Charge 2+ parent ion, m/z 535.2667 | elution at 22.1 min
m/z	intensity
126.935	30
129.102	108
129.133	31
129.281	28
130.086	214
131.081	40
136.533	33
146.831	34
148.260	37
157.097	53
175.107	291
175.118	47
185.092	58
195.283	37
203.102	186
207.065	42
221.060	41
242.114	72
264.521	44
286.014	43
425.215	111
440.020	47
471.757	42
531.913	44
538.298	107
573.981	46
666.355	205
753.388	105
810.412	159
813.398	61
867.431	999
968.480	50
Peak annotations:
175.118	y1
425.215	y3
538.298	y4
666.355	y6
753.388	y7
810.412	y8
867.431	y9
968.480	y10
203.102	b2
185.092	b2-H2O
242.114	b3-H2O
175.107	a2
Likeliest peptide: TTGGSGALSYR
ID confidence: very high, 99%
Runners-up: nothing close
Mods: none | Precursor mass error: -1.1 ppm | Intensity explained: 69% | Bond coverage: 8 of 10 | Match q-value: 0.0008 | Species: Flavobacterium johnsoniae | Cleavage: one end was not made by the enzyme | Residues the ladder does not order: G6-A7, S9-Y10

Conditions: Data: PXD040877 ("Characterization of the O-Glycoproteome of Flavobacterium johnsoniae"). The sample was sourced from Flavobacterium johnsoniae UW101. Experimental condition: strain: UW101; extract: SDS-PAGE gel bands, trypsin digest. Proteins were cut into peptides with trypsin. Data were collected on Orbitrap Fusion Lumos.